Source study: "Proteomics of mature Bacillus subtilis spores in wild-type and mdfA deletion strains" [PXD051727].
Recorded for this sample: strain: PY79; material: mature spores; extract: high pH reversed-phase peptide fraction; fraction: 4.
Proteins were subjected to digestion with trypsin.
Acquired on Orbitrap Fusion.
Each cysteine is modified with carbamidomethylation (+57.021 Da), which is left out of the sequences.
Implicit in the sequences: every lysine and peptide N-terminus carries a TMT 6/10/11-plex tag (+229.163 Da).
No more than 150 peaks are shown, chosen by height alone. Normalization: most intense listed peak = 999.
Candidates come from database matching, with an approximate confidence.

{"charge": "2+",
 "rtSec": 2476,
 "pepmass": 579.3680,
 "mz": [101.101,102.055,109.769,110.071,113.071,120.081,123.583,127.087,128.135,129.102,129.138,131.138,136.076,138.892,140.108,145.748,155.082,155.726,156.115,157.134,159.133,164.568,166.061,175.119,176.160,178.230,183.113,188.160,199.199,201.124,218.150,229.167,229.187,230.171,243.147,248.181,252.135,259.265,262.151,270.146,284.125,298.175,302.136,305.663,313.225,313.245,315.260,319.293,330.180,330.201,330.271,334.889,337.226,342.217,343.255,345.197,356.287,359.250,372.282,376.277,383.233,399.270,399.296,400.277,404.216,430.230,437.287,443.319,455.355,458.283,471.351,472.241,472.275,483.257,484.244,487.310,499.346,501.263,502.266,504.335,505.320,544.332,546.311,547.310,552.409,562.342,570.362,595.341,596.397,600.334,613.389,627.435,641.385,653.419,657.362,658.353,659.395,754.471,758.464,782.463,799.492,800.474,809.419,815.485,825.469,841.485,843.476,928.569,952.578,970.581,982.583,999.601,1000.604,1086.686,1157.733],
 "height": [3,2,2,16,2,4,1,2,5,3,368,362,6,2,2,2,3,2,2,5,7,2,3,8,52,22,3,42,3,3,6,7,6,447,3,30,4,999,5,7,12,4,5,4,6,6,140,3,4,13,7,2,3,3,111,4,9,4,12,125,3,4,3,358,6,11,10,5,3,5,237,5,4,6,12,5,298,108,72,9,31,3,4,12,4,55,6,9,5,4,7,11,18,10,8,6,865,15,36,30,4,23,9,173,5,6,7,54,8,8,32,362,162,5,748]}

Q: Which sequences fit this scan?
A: IGVPGEK (prob. 99%)

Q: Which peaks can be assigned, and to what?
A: 659.395 is y4, 1157.733 is p, 230.171 is intact tag, 129.138 is reporter ion, 131.138 is reporter ion, 400.277 is b2, 499.346 is b3, 471.351 is a3, 815.485 is y6, 315.260 is a1, 376.277 is y1, 343.255 is b1, 562.342 is y3, 758.464 is y5, 505.320 is y2, 782.463 is b6, 641.385 is y4-H2O, 754.471 is a6, 330.201 is y4 2+, 372.282 is a2, 284.125 is PGE internal, 653.419 is b5, 570.362 is p-H2O 2+, 487.310 is y2-H2O, 596.397 is b4, 128.135 is reporter ion, 359.250 is y1-NH3, 544.332 is y3-H2O, 155.082 is PG internal, 127.087 is PG-CO internal, 102.055 is imm. E

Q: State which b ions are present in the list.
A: b1, b2, b3, b4, b5 and b6.

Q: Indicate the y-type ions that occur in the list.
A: y1, y2, y3, y4, y5 and y6.

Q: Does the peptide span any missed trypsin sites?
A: Zero.